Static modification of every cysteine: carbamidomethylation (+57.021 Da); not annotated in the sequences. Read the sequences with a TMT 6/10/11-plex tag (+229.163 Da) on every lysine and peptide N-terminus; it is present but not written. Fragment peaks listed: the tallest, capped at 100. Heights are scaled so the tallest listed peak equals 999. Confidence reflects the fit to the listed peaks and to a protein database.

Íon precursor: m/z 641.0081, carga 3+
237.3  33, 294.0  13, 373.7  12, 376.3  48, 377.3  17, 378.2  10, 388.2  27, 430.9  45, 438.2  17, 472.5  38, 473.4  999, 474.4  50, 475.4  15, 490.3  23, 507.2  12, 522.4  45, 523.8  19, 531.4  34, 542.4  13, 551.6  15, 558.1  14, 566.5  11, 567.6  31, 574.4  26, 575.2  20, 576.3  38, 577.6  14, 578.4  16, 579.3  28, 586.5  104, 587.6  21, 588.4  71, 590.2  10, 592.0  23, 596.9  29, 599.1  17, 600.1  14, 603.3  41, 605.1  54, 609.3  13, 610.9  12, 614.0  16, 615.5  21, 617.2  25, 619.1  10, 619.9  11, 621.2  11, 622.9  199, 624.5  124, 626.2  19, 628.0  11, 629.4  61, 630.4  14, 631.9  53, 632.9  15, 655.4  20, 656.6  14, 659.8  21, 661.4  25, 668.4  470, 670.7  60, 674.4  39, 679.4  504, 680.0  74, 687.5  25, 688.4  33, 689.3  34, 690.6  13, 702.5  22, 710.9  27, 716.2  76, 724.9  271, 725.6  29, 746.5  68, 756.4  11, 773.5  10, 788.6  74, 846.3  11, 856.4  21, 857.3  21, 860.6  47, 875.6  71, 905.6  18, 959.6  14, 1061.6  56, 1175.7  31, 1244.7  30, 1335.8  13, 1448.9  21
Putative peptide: EMLANSWNCLPK
Assignment confidence: very high
Modifications: only the fixed ones; Molecular formula: C79[13C]8H139N19[15N]2O23S2; Cleavages seen: 10 of 11; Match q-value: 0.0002; Order not fixed by the main ion series: E1-M2
Interpreted peaks: 237.3: y2++ | 376.3: y1 | 377.3: y1 13C | 430.9: y5++ | 473.4: y2 | 474.4: y2 13C | 490.3: b2 | 522.4: b7-H2O++ | 531.4: b7++ | 567.6: y7++ | 579.3: b8-H2O++ | 586.5: y3 | 587.6: y3 13C | 588.4: b8++ | 603.3: b3 | 624.5: y8++ | 668.4: b9++ | 674.4: b4 | 724.9: b10++ | 746.5: y4 | 788.6: b5 | 860.6: y5 | 875.6: b6 | 1061.6: b7 | 1175.7: b8 | 1448.9: b10

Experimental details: Species sampled: Homo sapiens. Conditions of this sample: run type: fraction series; strain: Jurkat; material: cells; health: T-cell acute lymphoblastic leukemia cell line; time: 4 hours; tmt channels: vehicle (DMSO) x3, ALV1 1 µM, ALV2 1 µM; fraction: 18. Proteins were cut into peptides with trypsin. For these measurements the instrument was Orbitrap Fusion Lumos and fragmentation was done by CID. Expect fragment mass errors of up to 0.5 m/z.